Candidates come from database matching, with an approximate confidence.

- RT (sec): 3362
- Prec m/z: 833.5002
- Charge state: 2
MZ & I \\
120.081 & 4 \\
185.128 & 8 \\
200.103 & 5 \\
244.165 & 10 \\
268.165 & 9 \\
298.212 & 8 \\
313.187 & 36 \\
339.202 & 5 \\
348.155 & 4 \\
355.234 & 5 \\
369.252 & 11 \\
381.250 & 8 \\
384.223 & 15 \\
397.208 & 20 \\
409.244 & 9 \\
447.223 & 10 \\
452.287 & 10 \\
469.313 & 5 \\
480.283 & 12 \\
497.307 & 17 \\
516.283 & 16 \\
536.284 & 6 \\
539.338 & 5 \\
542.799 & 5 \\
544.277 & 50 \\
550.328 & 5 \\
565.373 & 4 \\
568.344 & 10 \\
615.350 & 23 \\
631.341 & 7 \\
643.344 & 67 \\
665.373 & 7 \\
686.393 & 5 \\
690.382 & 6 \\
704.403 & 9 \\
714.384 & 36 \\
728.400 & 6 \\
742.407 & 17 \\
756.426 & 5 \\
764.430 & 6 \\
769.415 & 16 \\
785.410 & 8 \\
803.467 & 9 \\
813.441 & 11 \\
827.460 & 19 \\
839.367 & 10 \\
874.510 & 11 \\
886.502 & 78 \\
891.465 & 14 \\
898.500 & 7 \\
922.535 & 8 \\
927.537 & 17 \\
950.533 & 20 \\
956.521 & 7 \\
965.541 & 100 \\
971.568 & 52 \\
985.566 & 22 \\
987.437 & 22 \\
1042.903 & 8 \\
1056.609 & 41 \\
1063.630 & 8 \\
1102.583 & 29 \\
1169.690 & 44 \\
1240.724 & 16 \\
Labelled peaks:
- y2+, 244.165
- y6+, 690.382
- y8+, 886.502
- y9+, 985.566
- y10+, 1056.609
- y11+, 1169.690
- y12+, 1240.724
- b2+, 185.128
- b3+, 313.187
- b5+, 497.307
- b4-NH3+, 409.244
- b5-NH3+, 480.283
- a5+, 469.313
- internal AVP, 268.165
- internal LAL, 298.212
- internal AEF, 348.155
- internal ALAV, 355.234
- internal LALA, 369.252
- internal LAVP, 381.250
- internal AQLA, 384.223
- internal PVAE, 397.208
- internal VAEF, 447.223
- internal PVAEF, 544.277
- internal PVAEFV, 643.344
- F immonium, 120.081
Interpretation: IAQLALAVPVAEFVPK
Confidence in the match: secure, 99%
Calculated monoisotopic mass: 1664.9865 Da; Bond coverage: 9 of 15; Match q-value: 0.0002; Neutral mass: 1664.986 Da; Stretches of unproven order: I1-A2, P9-V10, A11-V14, P15-K16

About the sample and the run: Biological source: Polytomella sp. SAG 198.80. Sample conditions: strain: SAG 198.80; material: cells; medium: HAP medium with acetate (1 gC/L); time: exponential growth phase. enzyme=trypsin. Data acquired on Q Exactive HF.